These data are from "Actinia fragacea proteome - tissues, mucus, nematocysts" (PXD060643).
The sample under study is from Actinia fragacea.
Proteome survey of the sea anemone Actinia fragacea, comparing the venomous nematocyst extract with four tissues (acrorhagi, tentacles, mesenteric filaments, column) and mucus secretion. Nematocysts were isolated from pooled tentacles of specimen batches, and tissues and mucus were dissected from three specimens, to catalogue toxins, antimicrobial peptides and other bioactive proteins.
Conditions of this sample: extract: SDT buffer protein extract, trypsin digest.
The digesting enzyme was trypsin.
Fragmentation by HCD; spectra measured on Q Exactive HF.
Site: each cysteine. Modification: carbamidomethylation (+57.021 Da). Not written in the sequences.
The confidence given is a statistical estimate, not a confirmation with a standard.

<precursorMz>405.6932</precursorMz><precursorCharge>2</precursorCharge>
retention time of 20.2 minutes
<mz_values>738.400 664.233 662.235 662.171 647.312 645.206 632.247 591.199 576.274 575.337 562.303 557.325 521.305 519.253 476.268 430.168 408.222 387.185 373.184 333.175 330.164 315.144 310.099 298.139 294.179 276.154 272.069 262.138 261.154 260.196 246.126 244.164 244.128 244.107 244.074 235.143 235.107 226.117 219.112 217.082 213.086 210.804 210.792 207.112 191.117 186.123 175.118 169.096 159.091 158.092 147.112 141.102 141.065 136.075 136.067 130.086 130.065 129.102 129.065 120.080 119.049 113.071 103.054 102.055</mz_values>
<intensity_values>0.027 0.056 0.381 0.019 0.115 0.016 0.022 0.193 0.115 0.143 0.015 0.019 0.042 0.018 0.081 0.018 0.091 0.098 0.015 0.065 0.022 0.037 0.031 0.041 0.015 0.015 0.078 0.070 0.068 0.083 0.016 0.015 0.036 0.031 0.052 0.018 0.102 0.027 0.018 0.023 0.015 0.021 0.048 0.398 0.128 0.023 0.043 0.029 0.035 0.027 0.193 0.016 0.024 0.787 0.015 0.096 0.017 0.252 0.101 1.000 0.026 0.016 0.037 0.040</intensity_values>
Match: YAGWADK, firm
Modifications: none | Elemental formula: C38H51N9O11 | Share of listed intensity explained: 41% | Bond coverage: 6 of 6 | Neutral mass: 809.372 Da | Order taken from the database: none
Fragment assignments:
147.112,y1 +K
262.138,y2 +D
333.175,y3 +A
519.253,y4 +W
576.274,y5 +G
647.312,y6 +A
235.107,b2 +YA
129.102,y1-H2O
130.086,y1-NH3
244.128,y2-H2O
207.112,a2
315.144,internal AGW
430.168,internal GWAD
136.075,Y immonium
159.091,W immonium